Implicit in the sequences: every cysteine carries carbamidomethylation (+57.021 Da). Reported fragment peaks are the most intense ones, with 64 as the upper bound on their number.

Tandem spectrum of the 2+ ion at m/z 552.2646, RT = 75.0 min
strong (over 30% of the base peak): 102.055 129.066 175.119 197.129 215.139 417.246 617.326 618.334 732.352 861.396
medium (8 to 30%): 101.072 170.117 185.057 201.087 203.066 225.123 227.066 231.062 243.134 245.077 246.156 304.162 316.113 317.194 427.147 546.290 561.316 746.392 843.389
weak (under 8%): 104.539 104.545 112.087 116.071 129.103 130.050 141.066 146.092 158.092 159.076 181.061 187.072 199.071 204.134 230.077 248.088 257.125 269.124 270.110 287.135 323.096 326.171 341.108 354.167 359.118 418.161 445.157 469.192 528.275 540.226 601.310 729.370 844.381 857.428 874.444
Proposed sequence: EIEDAEIER (almost certain)
Modified residues: none; Theoretical neutral mass: 1102.5142 Da; Share of listed intensity explained: 56%; From protein: sn-glycerol-3-phosphate-binding periplasmic protein UgpB (L490_2727, A0ABR4RK66); Position in protein: 398-406; Protein's organism: Bordetella bronchiseptica; Precursor neutral mass: 1102.515 Da
Marked peaks: 175.119 y1, 304.162 y2, 417.246 y3, 546.290 y4, 617.326 y5, 732.352 y6, 861.396 y7, 243.134 b2, 158.092 y1-NH3, 287.135 y2-NH3, 528.275 y4-H2O, 843.389 y7-H2O, 225.123 b2-H2O, 354.167 b3-H2O, 469.192 b4-H2O, 540.226 b5-H2O, 102.055 a1, 215.139 a2, 159.076 internal DA-CO, 187.072 internal DA, 201.087 internal AE, 227.066 internal ED-H2O, 245.077 internal ED, 316.113 internal EDA, 445.157 internal EDAE, 112.087 imm(R-NH3)
Likely interfering peptide: DDQQGPFAAR, charge 2, m/z 552.76; its peaks: 231.062 b2, 246.156 y2, 317.194 y3, 359.118 b3, 561.316 y5, 618.334 y6, 746.392 y7

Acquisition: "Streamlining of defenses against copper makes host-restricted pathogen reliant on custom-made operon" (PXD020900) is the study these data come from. The sample was obtained from Bordetella bronchiseptica. Sample conditions: material: cells; medium: Stainer-Scholte medium. Proteolytic enzyme: trypsin. Mass spectrometer used: Q Exactive.